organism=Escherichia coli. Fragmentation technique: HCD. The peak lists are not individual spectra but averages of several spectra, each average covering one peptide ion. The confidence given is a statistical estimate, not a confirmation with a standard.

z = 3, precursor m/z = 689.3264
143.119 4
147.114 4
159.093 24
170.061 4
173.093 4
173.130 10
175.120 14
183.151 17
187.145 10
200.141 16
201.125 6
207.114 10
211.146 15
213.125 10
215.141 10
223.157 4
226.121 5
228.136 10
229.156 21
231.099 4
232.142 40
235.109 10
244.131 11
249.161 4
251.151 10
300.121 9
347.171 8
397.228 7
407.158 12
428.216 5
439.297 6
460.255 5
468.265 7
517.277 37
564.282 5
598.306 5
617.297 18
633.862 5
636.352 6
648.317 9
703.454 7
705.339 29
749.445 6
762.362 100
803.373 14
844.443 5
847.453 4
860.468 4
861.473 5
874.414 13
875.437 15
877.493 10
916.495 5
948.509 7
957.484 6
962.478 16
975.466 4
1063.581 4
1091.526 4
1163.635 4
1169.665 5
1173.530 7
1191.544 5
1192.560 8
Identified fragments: 175.120 is y1 | 232.142 is y2 | 347.171 is y3 | 460.255 is y4 | 517.277 is y5 | 648.317 is y6 | 705.339 is y7 | 762.362 is y8 | 875.437 is y9 | 962.478 is y10 | 1091.526 is y11 | 1192.560 is y12 | 235.109 is b2 | 407.158 is b4 | 617.297 is b6 | 803.373 is b7 | 874.414 is b8 | 975.466 is b9 | 1191.544 is b11 | 1173.530 is b11-H2O | 207.114 is a2 | 173.093 is internal-AT | 173.130 is internal-SI-CO | 183.151 is internal-PI-CO | 201.125 is internal-SI | 211.146 is internal-PI | 228.136 is internal-IGG | 231.099 is internal-TE | 397.228 is internal-PIW | 468.265 is internal-PIWA | 159.093 is immonium W
Candidates, best first:
1. FSGDPIWATESIGGMGLDGR: 0.99
PTMs: none | Share of listed intensity explained: 68% | Cleavages seen: 16 of 19 | From protein: Formate acetyltransferase 1 (pflB, P09373) | Organism: Escherichia coli | Residues whose order the peaks leave open: F1-S2, G3-D4, P5-I6